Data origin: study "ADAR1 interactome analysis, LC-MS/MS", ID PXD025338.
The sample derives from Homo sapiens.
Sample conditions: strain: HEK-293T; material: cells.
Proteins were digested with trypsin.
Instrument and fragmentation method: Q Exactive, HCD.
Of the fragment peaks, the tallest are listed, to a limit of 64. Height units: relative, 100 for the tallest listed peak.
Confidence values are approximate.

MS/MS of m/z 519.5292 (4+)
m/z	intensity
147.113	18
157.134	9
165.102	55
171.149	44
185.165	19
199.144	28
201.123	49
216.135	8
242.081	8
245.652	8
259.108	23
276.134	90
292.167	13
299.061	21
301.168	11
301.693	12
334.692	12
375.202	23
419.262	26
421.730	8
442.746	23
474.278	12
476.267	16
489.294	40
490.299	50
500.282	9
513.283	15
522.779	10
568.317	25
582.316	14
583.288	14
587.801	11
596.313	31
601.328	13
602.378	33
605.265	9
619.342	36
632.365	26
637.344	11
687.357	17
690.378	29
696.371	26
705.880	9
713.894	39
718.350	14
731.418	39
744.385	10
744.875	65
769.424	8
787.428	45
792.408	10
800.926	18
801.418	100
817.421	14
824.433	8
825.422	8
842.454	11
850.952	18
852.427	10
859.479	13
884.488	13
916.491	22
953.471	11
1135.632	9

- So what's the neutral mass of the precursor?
  2074.088 Da, i.e. (m/z − 1.00728) × 4.

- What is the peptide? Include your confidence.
  1. FQVVIN(+0.98)GREFPPAEAGSKK, probability 0.98

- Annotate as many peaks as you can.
  y15(2+): 801.418
b2: 276.134
y14(2+): 744.875
y5: 490.299
y8: 787.428
int. VV-28: 171.149
y6: 619.342
b10(2+): 596.313
y7: 690.378
int. VV: 199.144
y4: 419.262
b2-17: 259.108
y9(2+): 442.746
b3: 375.202
y16(2+): 850.952
y1: 147.113
y13(2+): 687.357
y6-18: 601.328
y9: 884.488
y6-18(2+): 301.168
b10-17(2+): 587.801
b9(2+): 522.779
y15-18(2+): 792.408
y5(2+): 245.652
int. SK: 216.135
y8-18: 769.424

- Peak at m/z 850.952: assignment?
  What appears at m/z 850.952 is y16(2+), namely the last 16 residues (VINGREFPPAEAGSKK), charge 2+.

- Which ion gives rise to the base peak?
  The signal at m/z 801.418 corresponds to y15(2+), namely the last 15 residues (INGREFPPAEAGSKK), charge 2+.